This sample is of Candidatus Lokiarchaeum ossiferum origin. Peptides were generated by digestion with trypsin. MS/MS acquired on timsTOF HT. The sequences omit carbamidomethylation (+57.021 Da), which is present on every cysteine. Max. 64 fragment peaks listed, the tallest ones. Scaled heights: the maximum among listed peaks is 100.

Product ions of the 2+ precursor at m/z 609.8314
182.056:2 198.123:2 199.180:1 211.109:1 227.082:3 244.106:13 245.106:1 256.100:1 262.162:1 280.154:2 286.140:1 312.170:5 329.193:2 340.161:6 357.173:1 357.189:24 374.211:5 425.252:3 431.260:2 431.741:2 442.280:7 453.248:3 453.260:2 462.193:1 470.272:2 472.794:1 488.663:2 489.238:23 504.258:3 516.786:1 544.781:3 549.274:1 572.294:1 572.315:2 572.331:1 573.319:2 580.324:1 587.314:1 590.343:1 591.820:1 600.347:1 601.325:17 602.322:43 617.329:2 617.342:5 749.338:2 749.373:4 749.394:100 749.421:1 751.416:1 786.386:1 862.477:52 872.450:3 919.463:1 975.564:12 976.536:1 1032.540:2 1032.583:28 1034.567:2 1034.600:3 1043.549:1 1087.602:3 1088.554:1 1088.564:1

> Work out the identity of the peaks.
ion	m/z
y4	374.211
y5 +D	489.238
y6 +I	602.322
y7 +F	749.394
y8 +I	862.477
y8^2+	431.741
y9 +L	975.564
y10 +G	1032.583
y10^2+	516.786
b2 +WG	244.106
b3 +L	357.189
b4 +I	470.272
b5 +F	617.342
a3	329.193
a4	442.280
parent-NH3^2+	601.325
int IDAG	357.173
int GLIF	431.260

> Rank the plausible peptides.
1. WGLIFIDAGAR (confidence 99%)

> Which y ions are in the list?
y4, y5, y6, y7, y8, y9 and y10.

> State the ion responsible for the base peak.
Assignment for m/z 749.394: y7, i.e. the last 7 residues (FIDAGAR), charge 1+.